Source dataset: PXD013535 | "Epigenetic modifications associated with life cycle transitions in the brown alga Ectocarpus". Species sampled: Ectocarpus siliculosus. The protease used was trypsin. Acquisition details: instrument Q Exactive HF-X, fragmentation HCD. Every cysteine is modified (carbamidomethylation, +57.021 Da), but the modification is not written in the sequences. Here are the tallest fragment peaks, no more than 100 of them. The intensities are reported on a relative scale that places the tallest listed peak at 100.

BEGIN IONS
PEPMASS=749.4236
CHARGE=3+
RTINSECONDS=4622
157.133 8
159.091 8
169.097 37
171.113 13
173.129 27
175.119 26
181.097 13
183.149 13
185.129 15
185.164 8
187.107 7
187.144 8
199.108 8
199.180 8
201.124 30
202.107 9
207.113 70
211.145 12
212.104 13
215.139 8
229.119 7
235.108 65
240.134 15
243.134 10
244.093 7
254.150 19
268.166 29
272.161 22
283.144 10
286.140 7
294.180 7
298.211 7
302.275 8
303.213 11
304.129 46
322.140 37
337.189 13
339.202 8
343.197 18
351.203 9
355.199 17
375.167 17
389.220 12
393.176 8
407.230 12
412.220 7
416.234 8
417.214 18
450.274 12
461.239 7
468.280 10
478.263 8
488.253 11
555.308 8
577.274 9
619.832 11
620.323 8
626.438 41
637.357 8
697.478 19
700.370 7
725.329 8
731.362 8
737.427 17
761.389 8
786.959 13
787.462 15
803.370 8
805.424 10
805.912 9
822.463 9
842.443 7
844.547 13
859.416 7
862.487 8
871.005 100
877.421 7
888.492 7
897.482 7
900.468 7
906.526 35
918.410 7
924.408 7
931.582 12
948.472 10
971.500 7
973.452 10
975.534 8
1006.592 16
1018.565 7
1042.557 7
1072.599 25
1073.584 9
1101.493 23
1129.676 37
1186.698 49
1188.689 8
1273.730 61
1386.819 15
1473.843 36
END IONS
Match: YASIAPAVSLSGPTSFAPLIRK
Estimated probability: 99%
Also possible: none
Modifications: none
Formula: C104H168N26O29
Theoretical neutral mass: 2245.2471 Da
Cleavages seen: 15 of 21
Protein match: U-box domain-containing protein (Esi_0002_0265, D7FQB4)
Location: 186-207
Species: Ectocarpus siliculosus
Measured neutral mass: 2245.249 Da
Stretches of unproven order: Y1-A2, P6-A7, P13-T14, P18-I20, R21-K22
Peak identities:
mz,ion
157.133,internal IA-CO
169.097,internal AP
171.113,internal AV
173.129,internal SI-CO
181.097,internal PT-H2O
183.149,internal PL-CO
185.129,internal IA
187.107,internal VS
199.108,internal PT
201.124,internal SI
207.113,a(2)
211.145,internal PL
235.108,b(2)
240.134,internal APA
254.150,internal ASI-H2O
268.166,internal PAV
272.161,internal ASI
286.140,internal PTS
303.213,y(2)
304.129,b(3)-H2O
322.140,b(3)
339.202,internal APAV
343.197,internal ASIA
355.199,internal PAVS
417.214,b(4)-H2O
468.280,internal PAVSL
488.253,b(5)-H2O
626.438,y(5)
637.357,y(12)²⁺
697.478,y(6)
737.427,y(14)²⁺
786.959,y(15)²⁺
787.462,y(15)²⁺+i
842.443,b(9)-H2O
844.547,y(7)
862.487,y(17)-NH3²⁺
871.005,y(17)²⁺
906.526,y(18)²⁺
931.582,y(8)
1006.592,y(20)²⁺
1042.557,b(11)-H2O
1129.676,y(10)
1186.698,y(11)
1273.730,y(12)
1386.819,y(13)
1473.843,y(14)